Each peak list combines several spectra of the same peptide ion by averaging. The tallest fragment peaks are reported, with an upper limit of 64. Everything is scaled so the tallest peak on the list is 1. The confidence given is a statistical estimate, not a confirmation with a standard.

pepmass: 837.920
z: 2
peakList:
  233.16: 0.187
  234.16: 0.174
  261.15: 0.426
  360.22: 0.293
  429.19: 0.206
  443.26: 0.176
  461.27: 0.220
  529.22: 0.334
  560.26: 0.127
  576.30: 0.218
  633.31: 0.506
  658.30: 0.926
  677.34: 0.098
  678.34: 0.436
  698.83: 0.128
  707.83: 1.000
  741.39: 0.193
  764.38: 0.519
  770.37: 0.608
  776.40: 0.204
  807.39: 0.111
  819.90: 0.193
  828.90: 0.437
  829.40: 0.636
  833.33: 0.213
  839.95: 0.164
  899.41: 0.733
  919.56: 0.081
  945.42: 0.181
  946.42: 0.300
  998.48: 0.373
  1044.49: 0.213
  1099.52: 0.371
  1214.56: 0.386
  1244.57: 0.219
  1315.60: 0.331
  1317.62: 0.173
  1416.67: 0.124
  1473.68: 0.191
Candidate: FLVTDTVEHSDGVQK (very high, 99%)
Modifications: none | Chemical formula: C73H115N19O26 | Share of listed intensity explained: 72% | Bond coverage: 10 of 14 | Order not shown by the fragments: S10-D11, G12-K15
Annotation:
  233.16 a2
  261.15 b2
  360.22 b3
  443.26 b4-H2O
  461.27 b4
  576.30 b5
  633.31 y6
  658.30 y12²⁺
  677.34 b6
  698.83 y13-H2O²⁺
  707.83 y13²⁺
  764.38 y14²⁺
  770.37 y7
  776.40 b7
  828.90 p-H2O²⁺
  829.40 p-NH3²⁺
  899.41 y8
  998.48 y9
  1099.52 y10
  1214.56 y11
  1244.57 b11
  1315.60 y12

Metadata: Sample: Zea mays. Fragmentation = CID.